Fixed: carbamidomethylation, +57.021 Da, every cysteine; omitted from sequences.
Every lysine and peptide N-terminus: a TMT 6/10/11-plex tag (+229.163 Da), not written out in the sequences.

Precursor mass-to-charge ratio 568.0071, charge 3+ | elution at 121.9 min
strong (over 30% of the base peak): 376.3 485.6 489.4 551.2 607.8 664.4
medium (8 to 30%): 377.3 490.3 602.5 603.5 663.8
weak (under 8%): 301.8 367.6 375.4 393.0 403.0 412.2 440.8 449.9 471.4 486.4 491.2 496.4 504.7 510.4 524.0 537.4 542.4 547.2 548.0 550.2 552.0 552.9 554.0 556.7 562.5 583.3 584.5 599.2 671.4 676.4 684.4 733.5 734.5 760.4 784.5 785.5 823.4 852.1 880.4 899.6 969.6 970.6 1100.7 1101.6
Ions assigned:
y1: 376.3
y1 iso1: 377.3
b5++: 393.0
b6-H2O++: 440.8
b6++: 449.9
b7++: 485.6
y2: 489.4
y2 iso1: 490.3
b8++: 551.2
y3: 602.5
b9++: 607.8
b10++: 663.8
y4: 733.5
b6-H2O: 880.4
b7: 969.6
Sequence: QNQALNAMLIK (99%)
Modified residues: only the fixed ones
Matched intensity: 72%
Cleavages seen: 6 of 10
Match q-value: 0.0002
Source protein: CDK5 regulatory subunit-associated protein 2 (CDK5RAP2, Q96SN8)
Species: Homo sapiens
Residues whose order the peaks leave open: Q1-L5

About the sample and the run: Sample species: Homo sapiens. Sample details: run type: fraction series; strain: Jurkat; material: cells; health: T-cell acute lymphoblastic leukemia cell line; time: 4 hours; tmt channels: vehicle (DMSO) x3, ALV1 1 µM, ALV2 1 µM; fraction: 24. Protein digestion was performed with trypsin. Recorded with CID fragmentation (instrument: Orbitrap Fusion Lumos). The fragment scans are low resolution (about ±0.5 m/z).